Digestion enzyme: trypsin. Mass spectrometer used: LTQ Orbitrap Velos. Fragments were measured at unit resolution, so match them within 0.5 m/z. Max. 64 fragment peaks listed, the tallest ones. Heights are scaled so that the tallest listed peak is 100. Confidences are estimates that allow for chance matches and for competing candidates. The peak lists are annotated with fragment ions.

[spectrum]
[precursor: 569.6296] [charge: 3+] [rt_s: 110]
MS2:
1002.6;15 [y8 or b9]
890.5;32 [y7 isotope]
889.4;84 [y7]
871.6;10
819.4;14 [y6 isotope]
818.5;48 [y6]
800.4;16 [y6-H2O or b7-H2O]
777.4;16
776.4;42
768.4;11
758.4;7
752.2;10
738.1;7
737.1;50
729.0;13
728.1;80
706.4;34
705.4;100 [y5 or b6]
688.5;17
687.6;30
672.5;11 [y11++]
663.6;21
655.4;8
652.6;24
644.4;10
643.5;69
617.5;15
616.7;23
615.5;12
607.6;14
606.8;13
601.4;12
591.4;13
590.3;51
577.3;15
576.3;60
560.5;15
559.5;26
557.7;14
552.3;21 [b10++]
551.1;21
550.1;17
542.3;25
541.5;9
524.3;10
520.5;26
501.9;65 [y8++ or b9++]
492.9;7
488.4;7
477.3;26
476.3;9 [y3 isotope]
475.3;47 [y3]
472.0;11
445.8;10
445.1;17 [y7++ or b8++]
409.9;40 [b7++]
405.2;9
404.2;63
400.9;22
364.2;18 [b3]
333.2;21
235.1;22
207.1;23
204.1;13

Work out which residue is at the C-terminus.
R, arginine.

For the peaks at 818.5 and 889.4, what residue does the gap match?
Gap: 70.9 | Match: alanine (A) | Residue mass: 71.0

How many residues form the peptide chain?
Residues: 14.

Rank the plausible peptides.
EYAEVLIAITEYHR (confidence 0.90)

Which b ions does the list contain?
b3, b7 and b10.

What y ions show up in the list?
y3, y6, y7 and y11.

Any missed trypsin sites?
It has none.

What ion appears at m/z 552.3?
Identity of m/z 552.3: b10++ - the first 10 residues (EYAEVLIAIT), charge 2+.